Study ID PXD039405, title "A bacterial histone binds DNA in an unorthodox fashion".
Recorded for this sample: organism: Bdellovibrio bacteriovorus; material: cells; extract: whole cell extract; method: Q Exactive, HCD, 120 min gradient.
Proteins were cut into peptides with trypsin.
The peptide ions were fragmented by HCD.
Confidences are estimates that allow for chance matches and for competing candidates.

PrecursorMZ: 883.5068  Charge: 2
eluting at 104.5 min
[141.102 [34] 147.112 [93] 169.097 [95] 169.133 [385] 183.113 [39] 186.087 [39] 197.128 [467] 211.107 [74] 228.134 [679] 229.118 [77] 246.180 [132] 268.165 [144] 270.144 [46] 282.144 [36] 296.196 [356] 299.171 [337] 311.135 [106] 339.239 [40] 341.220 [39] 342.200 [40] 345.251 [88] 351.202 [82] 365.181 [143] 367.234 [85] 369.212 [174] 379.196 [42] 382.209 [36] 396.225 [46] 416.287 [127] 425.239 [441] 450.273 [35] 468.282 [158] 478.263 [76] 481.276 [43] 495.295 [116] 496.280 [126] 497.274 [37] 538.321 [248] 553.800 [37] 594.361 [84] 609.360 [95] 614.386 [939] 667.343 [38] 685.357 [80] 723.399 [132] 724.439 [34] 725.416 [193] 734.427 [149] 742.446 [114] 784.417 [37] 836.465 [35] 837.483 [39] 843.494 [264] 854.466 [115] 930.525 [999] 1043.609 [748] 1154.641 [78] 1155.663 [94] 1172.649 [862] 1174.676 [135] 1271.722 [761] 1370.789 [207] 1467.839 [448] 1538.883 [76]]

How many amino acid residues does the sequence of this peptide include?
17 amino acid residues.

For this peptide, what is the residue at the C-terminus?
Lysine, K.

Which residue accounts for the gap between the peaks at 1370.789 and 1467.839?
The step is 97.050; proline (P) has residue mass 97.053 and matches it.

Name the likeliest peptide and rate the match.
INAPVVEISTQPTAVVK
Reliability: high

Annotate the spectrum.
147.112: y1, 246.180: y2, 345.251: y3, 416.287: y4, 614.386: y6, 742.446: y7, 843.494: y8, 930.525: y9, 1043.609: y10, 1172.649: y11, 1271.722: y12, 1370.789: y13, 1467.839: y14, 734.427: y14^2, 1538.883: y15, 228.134: b2, 299.171: b3, 396.225: b4, 495.295: b5, 594.361: b6, 723.399: b7, 724.439: y7-H2O, 725.416: y7-NH3, 1154.641: y11-H2O, 211.107: b2-NH3, 282.144: b3-NH3, 379.196: b4-NH3, 478.263: b5-NH3, 141.102: int AP-CO, 169.097: int AP, 169.133: int PV-CO, 186.087: int NA, 197.128: int PV, 229.118: int VE, 268.165: int APV, 270.144: int PTA, 296.196: int PVV, 342.200: int VEI, 367.234: int APVV, 369.212: int PTAV, 382.209: int NAPV, 425.239: int PVVE, 468.282: int PTAVV, 538.321: int PVVEI